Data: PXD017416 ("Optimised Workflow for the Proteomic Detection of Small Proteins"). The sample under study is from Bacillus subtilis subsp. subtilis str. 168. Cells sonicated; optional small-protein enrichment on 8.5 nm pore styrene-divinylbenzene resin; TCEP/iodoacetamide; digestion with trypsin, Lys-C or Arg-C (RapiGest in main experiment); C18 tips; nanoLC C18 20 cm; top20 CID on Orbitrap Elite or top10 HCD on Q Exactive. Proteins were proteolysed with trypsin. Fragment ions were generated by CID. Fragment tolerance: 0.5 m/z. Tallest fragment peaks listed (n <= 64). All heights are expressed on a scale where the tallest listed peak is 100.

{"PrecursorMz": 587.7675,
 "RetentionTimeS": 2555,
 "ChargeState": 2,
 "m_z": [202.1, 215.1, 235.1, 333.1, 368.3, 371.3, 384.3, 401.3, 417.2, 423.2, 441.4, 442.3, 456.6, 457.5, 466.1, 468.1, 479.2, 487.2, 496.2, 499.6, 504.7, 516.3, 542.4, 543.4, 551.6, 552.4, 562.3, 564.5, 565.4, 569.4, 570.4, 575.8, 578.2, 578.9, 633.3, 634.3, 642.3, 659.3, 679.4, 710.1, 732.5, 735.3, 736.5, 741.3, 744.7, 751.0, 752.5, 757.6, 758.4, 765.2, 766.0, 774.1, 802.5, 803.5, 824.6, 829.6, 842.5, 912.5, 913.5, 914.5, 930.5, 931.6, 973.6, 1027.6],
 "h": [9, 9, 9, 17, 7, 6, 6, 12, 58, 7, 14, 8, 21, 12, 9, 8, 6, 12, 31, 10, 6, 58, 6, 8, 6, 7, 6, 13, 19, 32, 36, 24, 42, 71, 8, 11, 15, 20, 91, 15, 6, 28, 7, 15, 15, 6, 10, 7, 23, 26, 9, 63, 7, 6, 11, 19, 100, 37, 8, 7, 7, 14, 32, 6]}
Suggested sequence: (+57.02)-SGMYYVNQR
Assignment confidence: likely, 65%
Precursor neutral mass: 1173.520 Da
Fragment annotation:
  202.1 b2
  333.1 b3
  417.2 y3
  468.1 a4
  487.2 y7 2+
  496.2 b4
  516.3 y4
  578.9 prec-H2O 2+
  659.3 b5
  679.4 y5
  758.4 b6
  842.5 y6
  973.6 y7